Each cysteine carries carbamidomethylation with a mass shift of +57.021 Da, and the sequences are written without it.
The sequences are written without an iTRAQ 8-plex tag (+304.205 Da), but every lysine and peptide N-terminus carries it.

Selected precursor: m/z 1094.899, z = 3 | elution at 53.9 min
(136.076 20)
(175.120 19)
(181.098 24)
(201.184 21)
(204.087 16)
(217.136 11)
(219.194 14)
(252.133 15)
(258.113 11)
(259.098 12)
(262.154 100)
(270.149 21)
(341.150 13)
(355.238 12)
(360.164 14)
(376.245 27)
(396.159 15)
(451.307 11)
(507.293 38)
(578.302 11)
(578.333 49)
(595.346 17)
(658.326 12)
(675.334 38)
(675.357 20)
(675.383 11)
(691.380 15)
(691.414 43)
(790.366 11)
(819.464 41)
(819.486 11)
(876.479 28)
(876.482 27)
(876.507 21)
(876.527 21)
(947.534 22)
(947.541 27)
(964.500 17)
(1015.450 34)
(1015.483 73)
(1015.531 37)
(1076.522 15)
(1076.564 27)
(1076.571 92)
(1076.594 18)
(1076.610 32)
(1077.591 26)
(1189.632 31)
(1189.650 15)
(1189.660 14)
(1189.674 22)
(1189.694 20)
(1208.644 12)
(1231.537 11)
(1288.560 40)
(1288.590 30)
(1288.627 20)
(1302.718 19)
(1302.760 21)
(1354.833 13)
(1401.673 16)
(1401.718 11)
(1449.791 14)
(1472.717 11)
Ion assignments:
  175.120 y1 +R
  262.154 y2 +S
  675.334 y6
  790.366 y7 +D
  1015.483 y9 +PQ
  1231.537 y11 +SE
  1288.590 y12 +G
  1401.673 y13 +I
  1472.717 y14 +A
  376.245 b1 +A
  507.293 b2 +M
  578.333 b3 +A
  691.414 b4 +L
  819.464 b5 +Q
  876.482 b6 +G
  947.534 b7 +A
  1076.571 b8 +E
  1189.660 b9 +I
  1302.760 b10 +L
  1449.791 b11 +F
  658.326 y6-NH3
  341.150 int PQD
  136.076 immonium Y
Likeliest peptide: AMALQGAEILFYPTAIGSEPQDQGLDSR (confidence 99%)
Chemical formula: C137[13C]7H228N37[15N]O47S; Theoretical neutral mass: 3281.6545 Da; Explained intensity: 48%; Bond coverage: 20 of 27; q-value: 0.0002

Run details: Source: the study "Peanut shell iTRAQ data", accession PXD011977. The specimen is from Arachis hypogaea. The digest was prepared with trypsin. MS instrument: TripleTOF 5600.